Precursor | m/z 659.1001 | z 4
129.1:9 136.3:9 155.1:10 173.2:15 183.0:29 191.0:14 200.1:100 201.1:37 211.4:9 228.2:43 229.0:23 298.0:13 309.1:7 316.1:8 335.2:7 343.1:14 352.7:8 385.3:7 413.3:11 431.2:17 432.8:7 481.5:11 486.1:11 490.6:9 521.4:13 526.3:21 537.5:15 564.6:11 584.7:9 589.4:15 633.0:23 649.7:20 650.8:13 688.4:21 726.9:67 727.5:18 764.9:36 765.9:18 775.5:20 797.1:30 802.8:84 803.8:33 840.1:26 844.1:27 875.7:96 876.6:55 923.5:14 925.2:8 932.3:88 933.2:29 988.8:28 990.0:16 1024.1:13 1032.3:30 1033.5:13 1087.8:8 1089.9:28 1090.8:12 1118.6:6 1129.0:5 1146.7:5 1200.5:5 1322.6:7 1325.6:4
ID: NLDLDSIIAEVKAQYEEIAQRSK
Conf.: 99%
Modified residues: none
Molecular formula: C114H189N31O40
Calculated mass: 2632.3708 Da
Error: +0.2 ppm
Backbone bonds with an ion: 12 of 22
Precursor neutral mass: 2632.371 Da
Ions assigned: y1-H2O 129.1; Y immonium 136.3; a2 200.1; b2 228.2; b3 343.1; y5 589.4; y18^3 688.4; y19^3 726.9; y20^3 764.9; y13^2 775.5; y21^3 802.8; y14^2 840.1; y15^2 875.7; y16^2 932.3; y17^2 988.8; y18^2 1032.3; y19^2 1089.9; b21^2 1200.5; y11 1322.6

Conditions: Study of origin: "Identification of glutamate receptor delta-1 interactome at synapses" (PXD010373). The origin of the sample is Mus musculus. Recorded for this sample: strain: Swiss; material: brain synaptic membrane fraction; time: postnatal day 15; extract: immunoprecipitation, on-bead tryptic digest. Protein cleavage by trypsin. MS2 spectra: HCD, acquired on Orbitrap Fusion Lumos. Low-resolution MS/MS; allow 0.5 m/z on fragment masses.